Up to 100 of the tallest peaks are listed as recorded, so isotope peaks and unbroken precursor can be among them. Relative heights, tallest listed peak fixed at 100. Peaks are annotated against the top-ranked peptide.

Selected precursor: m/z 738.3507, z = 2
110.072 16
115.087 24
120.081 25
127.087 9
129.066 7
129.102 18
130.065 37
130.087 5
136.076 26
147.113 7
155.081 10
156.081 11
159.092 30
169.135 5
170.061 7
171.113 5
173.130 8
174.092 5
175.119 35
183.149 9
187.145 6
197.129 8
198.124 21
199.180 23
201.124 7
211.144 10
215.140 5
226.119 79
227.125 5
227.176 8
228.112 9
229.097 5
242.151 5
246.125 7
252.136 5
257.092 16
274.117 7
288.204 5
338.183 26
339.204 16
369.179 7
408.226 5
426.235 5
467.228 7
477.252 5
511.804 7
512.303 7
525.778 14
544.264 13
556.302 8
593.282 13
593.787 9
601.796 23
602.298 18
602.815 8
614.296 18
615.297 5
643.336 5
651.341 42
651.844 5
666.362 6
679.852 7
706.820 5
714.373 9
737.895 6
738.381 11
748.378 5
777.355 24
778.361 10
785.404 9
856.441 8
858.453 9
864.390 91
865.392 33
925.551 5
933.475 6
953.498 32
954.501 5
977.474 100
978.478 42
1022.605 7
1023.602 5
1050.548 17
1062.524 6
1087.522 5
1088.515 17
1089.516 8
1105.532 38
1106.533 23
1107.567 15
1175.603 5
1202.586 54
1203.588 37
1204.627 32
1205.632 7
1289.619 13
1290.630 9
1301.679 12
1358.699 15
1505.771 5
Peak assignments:
  175.119 y1
  338.183 y2
  467.228 y3
  614.296 y4
  777.355 y5
  864.390 y6
  977.474 y7
  1105.532 y8
  1202.586 y9
  601.796 y9++
  1289.619 y10
  274.117 b2
  1087.522 y8-H2O
  1088.515 y8-NH3
  544.264 y8-H2O++
  593.282 y9-NH3++
  246.125 a2
  173.130 internal LS-CO
  198.124 internal PQ-CO
  201.124 internal LS
  226.119 internal PQ
  242.151 internal QL
  339.204 internal PQL
  426.235 internal SPQL
  120.081 immonium F
  136.076 immonium Y
  159.092 immonium W
  593.787 y9-NH3++ isotope
  602.298 y9++ isotope
  615.297 y4 isotope
  778.361 y5 isotope
  865.392 y6 isotope
  978.478 y7 isotope
  1089.516 y8-NH3 isotope
  1106.533 y8 isotope
  1203.588 y9 isotope
  1290.630 y10 isotope
Top candidate: WSPQLSYFEYR (0.99)
Modifications: none; Precursor error: -0.9 ppm; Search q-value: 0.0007; Protein's organism: Homo sapiens; Order taken from the database: none

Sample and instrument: Species: Homo sapiens. Sample details: material: integrin adhesion complexes from keratinocytes; time: 72 h culture; extract: DTBP-crosslinked integrin adhesion complex isolation, in-gel trypsin digestion. The peptides result from digestion with trypsin. Which instrument? Q Exactive HF.